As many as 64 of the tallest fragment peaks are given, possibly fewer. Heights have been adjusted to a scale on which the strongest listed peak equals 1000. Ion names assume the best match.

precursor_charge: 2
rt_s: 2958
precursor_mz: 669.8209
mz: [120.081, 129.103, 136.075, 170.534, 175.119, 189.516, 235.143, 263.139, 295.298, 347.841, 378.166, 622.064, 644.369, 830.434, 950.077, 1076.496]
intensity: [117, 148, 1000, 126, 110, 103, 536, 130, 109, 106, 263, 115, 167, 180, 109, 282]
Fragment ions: 175.12 -> y1 +R, 644.37 -> y6, 830.43 -> y8 +AD, 1076.50 -> y10 +DM, 263.14 -> b2 +YV, 378.17 -> b3 +D, 235.14 -> a2, 136.08 -> immonium Y
Peptide candidates:
1. YVDMADVEAVAR	0.90
Modified residues: none; Molecular formula: C57H91N15O20S; Precursor error: -1.0 ppm; Matched intensity: 74%; Backbone bonds with an ion: 5 of 11; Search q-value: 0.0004

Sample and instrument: Conditions of this sample: material: conidial surface peptides (trypsin shaving); medium: potato dextrose agar. Peptides were generated by digestion with trypsin. MS instrument: Q Exactive HF.